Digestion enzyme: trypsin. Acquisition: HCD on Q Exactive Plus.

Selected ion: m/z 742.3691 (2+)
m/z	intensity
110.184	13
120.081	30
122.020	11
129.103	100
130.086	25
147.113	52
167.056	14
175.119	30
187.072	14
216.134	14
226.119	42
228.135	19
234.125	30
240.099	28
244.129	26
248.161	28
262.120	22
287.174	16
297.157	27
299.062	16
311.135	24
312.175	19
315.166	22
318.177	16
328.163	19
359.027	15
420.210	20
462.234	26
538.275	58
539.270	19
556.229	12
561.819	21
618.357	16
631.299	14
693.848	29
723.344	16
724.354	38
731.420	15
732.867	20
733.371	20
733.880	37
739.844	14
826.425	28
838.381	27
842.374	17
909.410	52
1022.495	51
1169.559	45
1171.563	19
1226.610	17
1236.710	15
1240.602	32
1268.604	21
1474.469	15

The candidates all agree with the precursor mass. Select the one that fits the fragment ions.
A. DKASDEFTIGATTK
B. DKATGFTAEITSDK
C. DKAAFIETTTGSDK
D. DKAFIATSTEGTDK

Selected: D, DKAFIATSTEGTDK. How many b and y ions does each candidate match? 6 for A, 5 for B, 6 for C and 10 for D.

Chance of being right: 0.99
Matched peaks: immonium F at 120.081, y1-H2O at 129.103, y1-NH3 at 130.086, y1 at 147.113, a2 at 216.134, b2-H2O at 226.119, b2 at 244.129, a3 at 287.174, b3-H2O at 297.157, b3 at 315.166, y4 at 420.210, b4 at 462.234, precursor-H2O(2+) at 733.371, y8 at 838.381, y9 at 909.410, y10 at 1022.495, y11 at 1169.559, y12 at 1240.602